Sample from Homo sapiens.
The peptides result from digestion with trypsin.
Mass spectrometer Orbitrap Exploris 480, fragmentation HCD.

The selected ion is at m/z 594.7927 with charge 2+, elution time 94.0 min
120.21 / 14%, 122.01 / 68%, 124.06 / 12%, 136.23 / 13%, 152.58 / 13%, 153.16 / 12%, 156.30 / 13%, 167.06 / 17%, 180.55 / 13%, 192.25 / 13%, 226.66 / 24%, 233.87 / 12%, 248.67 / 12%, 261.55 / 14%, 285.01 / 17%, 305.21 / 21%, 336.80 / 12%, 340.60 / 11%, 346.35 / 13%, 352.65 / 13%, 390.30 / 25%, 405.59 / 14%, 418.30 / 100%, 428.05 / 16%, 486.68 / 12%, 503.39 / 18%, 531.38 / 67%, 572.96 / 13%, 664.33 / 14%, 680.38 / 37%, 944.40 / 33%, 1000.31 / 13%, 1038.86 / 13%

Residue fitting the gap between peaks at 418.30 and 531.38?
Delta = 113.08; match: leucine or isoleucine (L/I) (residue mass 113.08).

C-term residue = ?
Leucine or isoleucine (L/I)

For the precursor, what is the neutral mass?
Multiplying (m/z − 1.00728) by 2 gives a neutral mass of 1187.571 Da.

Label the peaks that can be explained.
| m/z | ion |
|---|---|
| 418.30 | b1 +[TMTpro]-L |
| 531.38 | b2 +I |
| 680.38 | b3 +C[Methylthio] |
| 944.40 | b5 +C[Methylthio]D |
| 390.30 | a1 |
| 503.39 | a2 |
| 305.21 | whole tag |

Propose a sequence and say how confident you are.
{"[TMTpro]-LIC[Methylthio]C[Methylthio]DIL": "90%"}

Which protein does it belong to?
14-3-3 protein epsilon (YWHAE, P62258), residues 95 to 101.